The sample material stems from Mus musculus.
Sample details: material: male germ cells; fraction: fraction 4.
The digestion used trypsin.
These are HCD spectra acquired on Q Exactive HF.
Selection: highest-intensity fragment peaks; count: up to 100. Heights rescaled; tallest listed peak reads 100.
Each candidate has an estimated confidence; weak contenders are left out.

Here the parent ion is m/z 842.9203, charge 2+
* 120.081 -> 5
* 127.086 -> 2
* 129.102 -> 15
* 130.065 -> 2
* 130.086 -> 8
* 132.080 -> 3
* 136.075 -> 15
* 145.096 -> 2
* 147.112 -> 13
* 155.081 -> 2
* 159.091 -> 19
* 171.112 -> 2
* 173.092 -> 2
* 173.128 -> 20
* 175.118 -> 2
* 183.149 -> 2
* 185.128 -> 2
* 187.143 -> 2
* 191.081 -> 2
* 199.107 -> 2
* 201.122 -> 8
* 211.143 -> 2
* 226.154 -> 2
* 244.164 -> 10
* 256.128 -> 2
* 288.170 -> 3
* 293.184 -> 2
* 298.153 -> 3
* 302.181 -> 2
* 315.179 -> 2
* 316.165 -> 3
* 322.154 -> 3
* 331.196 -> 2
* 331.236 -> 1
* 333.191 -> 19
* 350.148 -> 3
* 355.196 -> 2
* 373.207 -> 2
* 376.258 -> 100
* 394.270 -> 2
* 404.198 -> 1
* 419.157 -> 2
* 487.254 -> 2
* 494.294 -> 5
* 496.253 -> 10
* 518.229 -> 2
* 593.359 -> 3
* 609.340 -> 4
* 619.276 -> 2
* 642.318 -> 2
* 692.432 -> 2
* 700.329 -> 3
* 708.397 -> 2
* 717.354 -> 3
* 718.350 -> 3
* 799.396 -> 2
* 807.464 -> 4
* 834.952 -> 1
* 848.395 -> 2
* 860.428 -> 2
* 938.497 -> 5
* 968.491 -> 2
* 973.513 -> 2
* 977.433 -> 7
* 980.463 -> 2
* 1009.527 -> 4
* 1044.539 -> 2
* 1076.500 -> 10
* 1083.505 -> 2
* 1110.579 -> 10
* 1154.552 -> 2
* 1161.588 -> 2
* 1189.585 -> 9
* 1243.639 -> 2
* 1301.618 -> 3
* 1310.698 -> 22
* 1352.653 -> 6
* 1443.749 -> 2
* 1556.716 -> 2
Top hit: KGPTFADMEVLYWK [99%]
Chemical formula: C80H117N17O21S
Monoisotopic mass: 1683.8331 Da
Share of listed intensity explained: 38%
Bonds covered: 11 of 13
From protein: Condensin-2 complex subunit H2 (Ncaph2, Q8BSP2)
Organism: Mus musculus
Measured neutral mass: 1683.826 Da
Assigned peaks:
  120.08 F immonium
  129.10 y1-H2O+
  130.09 y1-NH3+
  136.08 Y immonium
  147.11 y1+
  159.09 W immonium
  256.13 internal GPT
  315.18 y2-H2O+
  316.17 y2-NH3+
  333.19 y2+
  496.25 y3+
  609.34 y4+
  642.32 y10-H2O++
  700.33 b7-NH3+
  708.40 y5+
  717.35 b7+
  848.40 b8+
  968.49 y7+
  977.43 b9+
  1076.50 b10+
  1083.51 y8+
  1154.55 y9+
  1161.59 a11+
  1189.59 b11+
  1301.62 y10+
  1352.65 b12+
  1556.72 y13+